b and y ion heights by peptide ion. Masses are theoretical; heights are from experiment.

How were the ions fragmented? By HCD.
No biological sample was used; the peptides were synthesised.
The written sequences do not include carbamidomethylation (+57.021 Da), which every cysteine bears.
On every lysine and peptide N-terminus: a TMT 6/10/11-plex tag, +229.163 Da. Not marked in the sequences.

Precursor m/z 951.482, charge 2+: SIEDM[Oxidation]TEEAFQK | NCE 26
317.202 23 "b1"
376.276 45 "y1"
430.286 25 "b2"
504.334 27 "y2"
559.329 35 "b3"
651.403 25 "y3"
674.356 100 "b4"
722.440 32 "y4"
793.385 2 "y11++"
821.391 8 "b5"
851.482 21 "y5"
922.439 9 "b6"
980.525 18 "y6"
1051.482 11 "b7"
1081.573 13 "y7"
1180.524 16 "b8"
1228.608 36 "y8"
1251.561 11 "b9"
1343.635 12 "y9"
1398.630 9 "b10"
1472.678 10 "y10"
1526.688 9 "b11"
1585.762 5 "y11"

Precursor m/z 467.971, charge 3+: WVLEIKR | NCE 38
175.119 100 "y1"
266.692 4 "y2++"
323.234 77 "y3++"
387.755 4 "y4++"
416.250 49 "b1"
444.297 13 "y5++"
493.832 33 "y6++"
515.318 78 "b2"
532.377 4 "y2"
614.397 52 "b6++"
628.402 48 "b3"
645.461 4 "y3"
757.445 54 "b4"
774.503 6 "y4"
887.588 13 "y5"
986.656 8 "y6"

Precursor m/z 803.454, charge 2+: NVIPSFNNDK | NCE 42
344.213 100 "b1"
376.276 40 "y1"
443.282 72 "b2"
491.303 5 "y2"
556.366 19 "b3"
605.346 4 "y3"
719.389 4 "y4"
866.457 2 "y5"
953.489 2 "y6"
1050.542 8 "y7"

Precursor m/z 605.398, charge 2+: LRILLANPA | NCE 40
187.108 100 "y2"
301.151 4 "y3"
343.254 6 "b1"
363.265 19 "b4++"
419.807 19 "b5++"
455.326 29 "b6++"
499.355 7 "b2"
512.347 52 "b7++"
560.874 10 "b8++"
725.523 9 "b4"
838.608 16 "b5"
867.541 2 "y8"
909.645 21 "b6"
1023.688 49 "b7"

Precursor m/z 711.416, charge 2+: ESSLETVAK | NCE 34
359.213 87 "b1"
376.276 90 "y1"
446.245 38 "b2"
447.313 100 "y2"
533.277 42 "b3"
546.381 39 "y3"
646.361 39 "b4"
647.429 71 "y4"
775.404 73 "b5"
776.472 46 "y5"
876.451 47 "b6"
889.556 21 "y6"
975.520 39 "b7"
976.588 26 "y7"
1046.557 34 "b8"
1063.620 50 "y8"

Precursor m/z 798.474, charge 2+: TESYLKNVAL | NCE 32
331.218 12 "b1"
460.260 18 "b2"
547.292 8 "b3"
590.853 26 "b6++"
647.874 61 "b7++"
697.408 100 "b8++"
710.356 9 "b4"
732.927 94 "b9++"
773.508 11 "y5"
823.440 9 "b5"
886.592 6 "y6"
1049.656 4 "y7"
1136.688 7 "y8"
1180.698 1 "b6"
1265.730 6 "y9"

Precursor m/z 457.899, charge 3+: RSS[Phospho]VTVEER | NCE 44
175.119 100 "y1"
193.639 31 "b1++"
237.155 14 "b2++"
304.162 64 "y2"
386.271 4 "b1"
433.204 30 "y3"
532.273 27 "y4"
633.320 31 "y5"
732.389 6 "y6"

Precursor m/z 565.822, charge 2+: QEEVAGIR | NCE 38
175.119 100 "y1"
288.203 4 "y2"
345.224 8 "y3"
358.229 27 "b1"
416.262 10 "y4"
487.271 23 "b2"
515.330 31 "y5"
616.314 53 "b3"
644.373 19 "y6"
715.382 32 "b4"
773.415 21 "y7"
786.419 25 "b5"
843.441 59 "b6"
956.525 16 "b7"

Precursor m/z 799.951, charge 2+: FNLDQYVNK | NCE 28
376.276 42 "y1"
377.239 33 "b1"
490.319 52 "y2"
491.282 36 "b2"
589.387 34 "y3"
604.366 16 "b3"
719.393 100 "b4"
752.450 26 "y4"
847.451 39 "b5"
880.509 50 "y5"
995.536 28 "y6"
1010.514 36 "b6"
1108.620 13 "y7"
1109.583 30 "b7"
1222.663 20 "y8"
1223.626 25 "b8"

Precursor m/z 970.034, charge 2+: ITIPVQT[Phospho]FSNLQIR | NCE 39
175.119 20 "y1"
288.203 4 "y2"
343.254 66 "b1"
416.262 3 "y3"
444.302 100 "b2"
557.386 53 "b3"
643.389 6 "y5"
654.439 3 "b4"
730.421 6 "y6"
753.507 9 "b5"
877.489 15 "y7"
881.566 4 "b6"
1296.680 3 "b9"
1596.815 5 "y13"

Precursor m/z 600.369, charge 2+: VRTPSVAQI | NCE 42
132.102 29 "y1"
260.160 14 "y2"
329.239 31 "b1"
385.740 100 "b5++"
435.274 79 "b6++"
470.793 94 "b7++"
485.340 23 "b2"
534.822 70 "b8++"
614.351 7 "y6"
770.472 35 "b5"
869.541 51 "b6"
871.500 6 "y8"
940.578 49 "b7"
1068.636 8 "b8"

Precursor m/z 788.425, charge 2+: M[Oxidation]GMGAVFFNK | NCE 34
376.276 67 "y1"
377.206 34 "b1"
434.227 11 "b2"
490.319 57 "y2"
565.268 17 "b3"
622.289 8 "b4"
637.387 57 "y3"
693.326 22 "b5"
784.456 100 "y4"
792.395 23 "b6"
883.524 35 "y5"
939.463 11 "b7"
954.561 15 "y6"
1011.582 39 "y7"
1086.531 3 "b8"
1142.623 7 "y8"
1199.644 35 "y9"

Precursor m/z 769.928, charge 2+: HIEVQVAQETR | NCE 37
175.119 39 "y1"
276.167 63 "y2"
367.229 100 "b1"
405.209 4 "y3"
418.745 32 "b5++"
468.279 12 "b6++"
480.313 40 "b2"
503.798 4 "b7++"
533.268 6 "y4"
567.827 1 "b8++"
604.305 13 "y5"
609.356 49 "b3"
632.348 1 "b9++"
703.373 12 "y6"
708.424 29 "b4"
831.432 20 "y7"
836.483 40 "b5"
930.500 36 "y8"
935.551 21 "b6"
1006.588 14 "b7"
1059.543 51 "y9"
1134.647 7 "b8"
1172.627 63 "y10"
1263.689 8 "b9"